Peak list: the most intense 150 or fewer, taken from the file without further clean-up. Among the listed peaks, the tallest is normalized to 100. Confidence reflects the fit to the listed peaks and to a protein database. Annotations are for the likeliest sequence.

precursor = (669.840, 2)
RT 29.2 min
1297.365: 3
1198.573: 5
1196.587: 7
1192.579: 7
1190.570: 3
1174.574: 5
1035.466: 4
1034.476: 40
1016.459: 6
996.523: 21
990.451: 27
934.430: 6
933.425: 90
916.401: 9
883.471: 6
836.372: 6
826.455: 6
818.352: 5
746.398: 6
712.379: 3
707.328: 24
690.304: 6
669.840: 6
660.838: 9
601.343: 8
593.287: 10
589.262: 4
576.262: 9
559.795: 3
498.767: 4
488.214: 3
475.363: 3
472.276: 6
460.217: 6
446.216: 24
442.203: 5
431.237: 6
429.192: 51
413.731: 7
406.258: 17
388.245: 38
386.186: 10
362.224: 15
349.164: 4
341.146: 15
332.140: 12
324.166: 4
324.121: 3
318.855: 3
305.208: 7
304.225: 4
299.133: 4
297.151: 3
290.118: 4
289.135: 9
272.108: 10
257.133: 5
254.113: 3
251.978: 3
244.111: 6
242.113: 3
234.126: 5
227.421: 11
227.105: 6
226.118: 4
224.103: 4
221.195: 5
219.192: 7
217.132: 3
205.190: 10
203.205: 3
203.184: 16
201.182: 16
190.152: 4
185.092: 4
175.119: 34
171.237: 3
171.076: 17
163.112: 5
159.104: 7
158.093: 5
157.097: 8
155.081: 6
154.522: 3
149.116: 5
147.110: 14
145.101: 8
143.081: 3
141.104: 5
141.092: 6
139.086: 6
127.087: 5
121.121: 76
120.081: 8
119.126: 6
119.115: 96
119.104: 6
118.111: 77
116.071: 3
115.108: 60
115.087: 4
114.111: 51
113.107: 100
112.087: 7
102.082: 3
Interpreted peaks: y1 +R (175.119); y2 +C(pam) (349.164); y3 +P (446.216); y4 +F (593.287); y4^2 (297.151); y5 +N (707.328); y6 +E (836.372); y7 +P (933.425); b1 +(itraq8)-T (406.258); b4 +PEN (746.398); y1-NH3 (158.093); y2-NH3 (332.140); y3-NH3 (429.192); y4-NH3 (576.262); y5-NH3 (690.304); y6-H2O (818.352); y7-NH3 (916.401); precursor-H2O^2 (660.838); precursor^2 (669.840); internal PEN (341.146); internal PENF (488.214); imm. R-NH3 (112.087); reporter ion (113.107); reporter ion (114.111); reporter ion (115.108); reporter ion (118.111); reporter ion (119.104); reporter ion (119.115); reporter ion (121.121); y7+i (934.430)
Call: (itraq8)-TPENFPC(pam)R (confidence 0.90)
Modified residues: an iTRAQ 8-plex tag on the N-terminus and propionamide on C7 | Elemental formula: C51[13C]7H91N16[15N]O17S | Matched intensity: 60% | Bonds covered: 7 of 7 | Source protein: Plasminogen (PLG, A0A452E7A0) | Protein's organism: Capra hircus | Precursor neutral mass: 1337.665 Da

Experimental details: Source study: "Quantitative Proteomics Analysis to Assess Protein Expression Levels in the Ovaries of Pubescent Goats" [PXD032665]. Sample: Capra hircus. The sample: strain: Anhui white goat; material: ovary; itraq mix: prepubertal and pubertal ovaries. The peptides result from digestion with trypsin. Mass spectrometer used: Q Exactive HF.